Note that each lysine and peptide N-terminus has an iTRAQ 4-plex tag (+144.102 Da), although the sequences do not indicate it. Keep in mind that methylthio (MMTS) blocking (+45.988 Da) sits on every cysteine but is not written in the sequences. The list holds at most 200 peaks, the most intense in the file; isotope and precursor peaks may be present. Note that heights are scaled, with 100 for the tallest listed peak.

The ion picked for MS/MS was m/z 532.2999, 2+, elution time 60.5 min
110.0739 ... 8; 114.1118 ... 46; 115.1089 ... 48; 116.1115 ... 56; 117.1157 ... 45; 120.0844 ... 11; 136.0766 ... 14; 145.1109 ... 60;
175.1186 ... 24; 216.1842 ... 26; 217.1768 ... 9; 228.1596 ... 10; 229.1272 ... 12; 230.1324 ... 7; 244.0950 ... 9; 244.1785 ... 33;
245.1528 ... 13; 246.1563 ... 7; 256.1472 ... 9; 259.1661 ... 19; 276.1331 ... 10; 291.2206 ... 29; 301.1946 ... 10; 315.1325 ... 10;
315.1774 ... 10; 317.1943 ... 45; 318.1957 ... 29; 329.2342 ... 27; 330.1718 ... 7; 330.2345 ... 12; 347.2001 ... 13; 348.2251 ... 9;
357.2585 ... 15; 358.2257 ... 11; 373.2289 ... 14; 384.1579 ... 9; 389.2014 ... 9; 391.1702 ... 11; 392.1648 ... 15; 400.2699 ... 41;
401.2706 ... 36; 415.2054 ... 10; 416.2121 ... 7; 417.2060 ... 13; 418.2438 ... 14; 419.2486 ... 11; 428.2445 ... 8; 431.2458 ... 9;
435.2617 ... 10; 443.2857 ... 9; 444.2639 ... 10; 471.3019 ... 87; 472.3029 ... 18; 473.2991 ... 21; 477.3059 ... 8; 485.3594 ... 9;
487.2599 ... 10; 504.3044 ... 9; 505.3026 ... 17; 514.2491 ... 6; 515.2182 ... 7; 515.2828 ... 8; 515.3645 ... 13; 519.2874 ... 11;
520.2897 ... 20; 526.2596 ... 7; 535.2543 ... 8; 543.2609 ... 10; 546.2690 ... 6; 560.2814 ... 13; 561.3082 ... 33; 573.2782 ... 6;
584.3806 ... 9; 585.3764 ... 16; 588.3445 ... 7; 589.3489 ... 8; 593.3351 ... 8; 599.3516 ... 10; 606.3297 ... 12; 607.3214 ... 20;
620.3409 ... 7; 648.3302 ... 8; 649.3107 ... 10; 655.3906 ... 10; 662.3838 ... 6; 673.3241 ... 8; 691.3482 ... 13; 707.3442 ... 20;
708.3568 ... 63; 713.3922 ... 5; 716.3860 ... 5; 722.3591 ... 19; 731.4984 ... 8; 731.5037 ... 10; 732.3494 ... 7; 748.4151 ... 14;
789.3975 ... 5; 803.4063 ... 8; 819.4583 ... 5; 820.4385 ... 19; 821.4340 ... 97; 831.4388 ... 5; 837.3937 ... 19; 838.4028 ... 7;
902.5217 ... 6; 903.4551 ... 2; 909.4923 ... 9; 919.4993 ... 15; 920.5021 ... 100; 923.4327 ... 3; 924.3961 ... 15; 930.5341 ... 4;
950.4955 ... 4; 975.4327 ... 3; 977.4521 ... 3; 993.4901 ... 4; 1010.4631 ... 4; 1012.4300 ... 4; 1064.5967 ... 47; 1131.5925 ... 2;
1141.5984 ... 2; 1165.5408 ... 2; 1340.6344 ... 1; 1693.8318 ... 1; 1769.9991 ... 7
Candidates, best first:
1) VIFGADAAR 90%
Mods: only the fixed ones; Chemical formula: C45[13C]3H78N13[15N]O13; Error: -8.6 ppm; Bonds covered: 5 of 8; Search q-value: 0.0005
Explained peaks: 114.1118 (reporter ion), 115.1089 (reporter ion), 116.1115 (reporter ion), 117.1157 (reporter ion), 145.1109 (whole tag), 175.1186 (y1), 216.1842 (a1), 229.1272 (y2-NH3), 244.1785 (b1), 317.1943 (y3), 357.2585 (b2), 543.2609 (y6-NH3), 560.2814 (y6), 707.3442 (y7), 803.4063 (y8-NH3), 820.4385 (y8)

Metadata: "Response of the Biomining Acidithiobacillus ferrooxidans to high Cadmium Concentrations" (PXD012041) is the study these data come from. The origin of the sample is Acidithiobacillus ferrooxidans ATCC 53993. Recorded for this sample: strain: ATCC 53993; material: cells; itraq mix: control (114), adapted to 100 mM CdSO4 (115), 60 min shock in 75 mM CdSO4 (116). The sample was digested using trypsin. Acquisition instrument: TripleTOF 5600.